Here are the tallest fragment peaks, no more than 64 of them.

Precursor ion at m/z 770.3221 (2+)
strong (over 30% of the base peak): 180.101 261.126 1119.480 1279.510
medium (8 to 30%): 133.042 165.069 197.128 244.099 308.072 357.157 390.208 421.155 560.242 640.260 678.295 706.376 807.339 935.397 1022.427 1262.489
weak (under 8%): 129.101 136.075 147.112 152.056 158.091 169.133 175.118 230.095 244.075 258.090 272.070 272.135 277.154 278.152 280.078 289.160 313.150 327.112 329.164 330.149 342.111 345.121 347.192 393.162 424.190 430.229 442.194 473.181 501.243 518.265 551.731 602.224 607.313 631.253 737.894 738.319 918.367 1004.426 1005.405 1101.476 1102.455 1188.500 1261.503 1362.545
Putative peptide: IM[+15.9949]C[+57.0215]PSQEC[+57.0215]QTNR - 99%
Calculated mass: 1538.6276 Da
Matched intensity: 76%
Bonds covered: 10 of 11
Protein match: DNA replication licensing factor MCM7 (MCM7, P33993)
Residues: 204-215
Organism: Homo sapiens
Measured neutral mass: 1538.630 Da
Residues whose order the peaks leave open: I1-M2
Annotation: 133.042 (C(cam) immonium), 158.091 (y1-17), 175.118 (y1), 197.128 (b2-64), 230.095 (internal C[+57.0215]P-28), 258.090 (internal C[+57.0215]P), 261.126 (b2), 272.135 (y2-17), 280.078 (internal M[+15.9949]C[+57.0215]-28), 289.160 (y2), 308.072 (internal M[+15.9949]C[+57.0215]), 313.150 (internal PSQ), 327.112 (internal C[+57.0215]PS-18), 345.121 (internal C[+57.0215]PS), 357.157 (b3-64), 390.208 (y3), 393.162 (a3), 421.155 (b3), 442.194 (internal PSQE), 473.181 (internal C[+57.0215]PSQ), 501.243 (y4-17), 518.265 (y4), 551.731 (y9-17^2), 560.242 (y9^2), 602.224 (internal PSQEC[+57.0215]), 631.253 (y10-18^2), 640.260 (y10^2), 678.295 (y5), 738.319 (p-64^2), 807.339 (y6), 918.367 (y7-17), 935.397 (y7), 1004.426 (y8-18), 1005.405 (y8-17), 1022.427 (y8), 1101.476 (y9-18), 1102.455 (y9-17), 1119.480 (y9), 1261.503 (y10-18), 1262.489 (y10-17), 1279.510 (y10), 1362.545 (y11-64)

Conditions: Sample organism: Homo sapiens. Experimental condition: clinical group: histologically normal; time: fetal; material: liver; extract: basic reversed-phase peptide fractionation; method: basic reversed-phase fractionation, LTQ Orbitrap Elite; fraction: 31. The method of fragmentation was HCD.